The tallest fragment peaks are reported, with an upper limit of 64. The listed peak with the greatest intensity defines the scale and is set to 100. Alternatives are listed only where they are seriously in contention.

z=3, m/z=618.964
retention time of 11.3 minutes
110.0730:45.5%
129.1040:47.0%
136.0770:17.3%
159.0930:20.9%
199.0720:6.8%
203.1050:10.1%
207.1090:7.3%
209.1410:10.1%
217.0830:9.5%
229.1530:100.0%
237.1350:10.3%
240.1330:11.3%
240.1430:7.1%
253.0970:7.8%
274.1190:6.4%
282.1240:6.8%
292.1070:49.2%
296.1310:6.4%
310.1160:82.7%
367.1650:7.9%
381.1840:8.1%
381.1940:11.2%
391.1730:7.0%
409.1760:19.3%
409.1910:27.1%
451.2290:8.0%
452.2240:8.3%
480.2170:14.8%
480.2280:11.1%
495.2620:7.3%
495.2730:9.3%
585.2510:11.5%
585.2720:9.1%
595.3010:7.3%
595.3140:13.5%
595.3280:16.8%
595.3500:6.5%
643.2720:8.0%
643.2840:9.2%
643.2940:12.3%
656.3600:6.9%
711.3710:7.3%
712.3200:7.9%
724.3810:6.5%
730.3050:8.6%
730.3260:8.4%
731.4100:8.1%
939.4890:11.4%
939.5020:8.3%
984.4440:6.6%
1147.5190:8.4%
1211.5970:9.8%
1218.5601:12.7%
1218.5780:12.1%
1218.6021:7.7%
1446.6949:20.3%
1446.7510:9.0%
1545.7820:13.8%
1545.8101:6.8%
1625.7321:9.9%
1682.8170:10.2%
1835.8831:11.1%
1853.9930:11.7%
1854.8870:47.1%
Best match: GDHVAYSWSEKAGTHPL - confident
PTMs: none
Elemental formula: C83H119N23O26
Theoretical neutral mass: 1853.8697 Da
Matched intensity: 60%
Bonds covered: 9 of 16
Protein's organism: Homo sapiens
Precursor neutral mass: 1853.870 Da
Order not shown by the fragments: G1-D2, S9-K11, A12-H15, P16-L17
Fragment annotation: 110.0730 is imm(H), 136.0770 is imm(Y), 159.0930 is imm(W), 199.0720 is int. SE-18, 209.1410 is int. HV-28, 217.0830 is int. SE, 229.1530 is y2, 237.1350 is int. HV, 274.1190 is int. SW, 282.1240 is a3, 292.1070 is b3-18, 296.1310 is int. GTH, 310.1160 is b3, 367.1650 is int. AGTH, 381.1840 is a4, 391.1730 is b4-18, 409.1760 is b4, 452.2240 is a5, 480.2170 is b5, 595.3140 is y6, 643.2840 is b6, 712.3200 is b7-18, 730.3050 is b7, 939.4890 is y9, 1446.6949 is y13, 1545.7820 is y14, 1682.8170 is y15, 1854.8870 is prec

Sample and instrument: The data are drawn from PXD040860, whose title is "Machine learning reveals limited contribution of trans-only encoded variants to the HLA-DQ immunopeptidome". This one is from Homo sapiens. Sample details: run type: fraction series; strain: IHW09072; material: HLA-homozygous B lymphoblastoid cells; medium: RPMI with 15% fetal bovine serum and sodium pyruvate; extract: HLA-DQ-bound peptides (SPVL3 antibody affinity eluate); fraction: RP-HPLC fraction 20. These peptides were analyzed without prior protease digestion. The spectra were recorded on TripleTOF 5600.